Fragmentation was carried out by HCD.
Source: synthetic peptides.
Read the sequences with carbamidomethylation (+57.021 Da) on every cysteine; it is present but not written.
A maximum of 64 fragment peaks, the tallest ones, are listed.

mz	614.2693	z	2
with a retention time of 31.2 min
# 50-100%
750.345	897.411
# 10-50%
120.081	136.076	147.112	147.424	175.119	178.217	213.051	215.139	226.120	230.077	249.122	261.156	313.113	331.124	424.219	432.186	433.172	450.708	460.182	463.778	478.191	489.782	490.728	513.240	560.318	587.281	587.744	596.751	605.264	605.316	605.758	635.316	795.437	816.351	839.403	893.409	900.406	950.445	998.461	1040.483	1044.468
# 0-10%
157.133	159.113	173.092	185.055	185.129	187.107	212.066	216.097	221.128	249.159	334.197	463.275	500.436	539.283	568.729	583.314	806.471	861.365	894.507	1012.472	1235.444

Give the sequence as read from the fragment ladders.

Neutral precursor mass: 1226.524 Da, from m/z 614.2693 at charge 2+.

Series: y; read from: C-terminus; start: water plus a proton (19.018):
y1 147.112: +128.094 = K
y2 261.156: +114.044 = N
y3 424.219: +163.063 = Y
y4 587.281: +163.062 = Y
y5 750.345: +163.064 = Y
y6 897.411: +147.066 = F
y7 998.461: +101.050 = T
What is left from the last y ion to MH+: 229.07 = possibly D + N (order not shown)

From a start of one proton (1.007), the b ions read from the N-terminal end:
b2 230.077: +229.070 = possibly D + N (order not shown)
b3 331.124: +101.047 = T
b4 478.191: +147.067 = F

Combined: <gap 229.070>TFYYYNK. These steps give only the mass of each gap.

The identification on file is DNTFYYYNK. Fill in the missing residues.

The gap of 229.070 is DN, calculated 229.070.
The peptide's calculated mass is 1226.524 Da.

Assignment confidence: very strong, 99%
Peak labels: 147.112 = y1, 261.156 = y2, 424.219 = y3, 587.281 = y4, 750.345 = y5, 897.411 = y6, 998.461 = y7, 230.077 = b2, 331.124 = b3, 478.191 = b4, 490.728 = y7-H2O++, 212.066 = b2-H2O, 213.051 = b2-NH3, 313.113 = b3-H2O, 460.182 = b4-H2O, 605.264 = parent-H2O++, 605.758 = parent-NH3++, 216.097 = NT internal, 221.128 = TF-CO internal, 249.122 = TF internal, 120.081 = Imm-F, 136.076 = Imm-Y